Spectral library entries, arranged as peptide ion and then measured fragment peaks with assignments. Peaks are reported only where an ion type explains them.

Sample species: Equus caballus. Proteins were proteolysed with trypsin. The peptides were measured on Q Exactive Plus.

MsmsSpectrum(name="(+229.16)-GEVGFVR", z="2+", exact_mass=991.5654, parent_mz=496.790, mz=np.array([112.09,120.08,158.09,175.12,230.17,257.16,287.19,304.16,388.24,416.23,478.28,515.30,572.32,577.35,691.40,719.39]), intensity=np.array([13,65,25,100,91,21,11,7,11,27,7,12,71,20,32,50]), ion=["R-NH3 immonium","F immonium","y1-NH3+","y1+","whole tag","y2-NH3+","b1+","internal VGF","a2+","b2+","y4+","b3+","b4+","y5+","a5+","b5+"])
Assignment confidence: 0.99

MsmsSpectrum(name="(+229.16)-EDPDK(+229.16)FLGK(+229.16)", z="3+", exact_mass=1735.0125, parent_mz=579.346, mz=np.array([102.06,120.08,230.17,331.22,359.21,376.28,433.30,474.24,525.86,546.38,631.90,686.32,693.45]), intensity=np.array([12,17,100,7,17,21,15,53,24,7,38,12,6]), ion=["E immonium","F immonium","whole tag","a1+","b1+","y1+","y2+","b2+","y5++","y3+","y7++","b4+","y4+"])
Assignment confidence: 0.99

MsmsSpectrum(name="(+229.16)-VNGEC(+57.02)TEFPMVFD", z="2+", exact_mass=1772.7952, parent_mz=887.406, mz=np.array([102.06,104.05,120.08,201.11,219.15,229.10,230.17,245.13,247.14,281.11,328.17,329.24,443.28,500.30,629.35,789.37,890.42,1019.47,1138.53,1166.54,1394.61]), intensity=np.array([7,5,100,25,10,45,31,4,6,9,18,10,6,5,16,8,10,50,9,28,4]), ion=["E immonium","M immonium","F immonium","internal PM-CO","internal VF-CO","internal PM","whole tag","internal FP","internal VF","y2+","internal PMV","b1+","b2+","b3+","b4+","b5+","b6+","b7+","a8+","b8+","b10+"])
Assignment confidence: 0.99

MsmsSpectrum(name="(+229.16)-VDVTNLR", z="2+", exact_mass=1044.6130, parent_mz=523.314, mz=np.array([158.09,175.12,230.17,301.24,329.24,444.26,543.33,602.36,758.42]), intensity=np.array([6,25,100,5,7,9,16,8,5]), ion=["y1-NH3+","y1+","whole tag","a1+","b1+","b2+","b3+","y5+","b5+"])
Assignment confidence: 0.95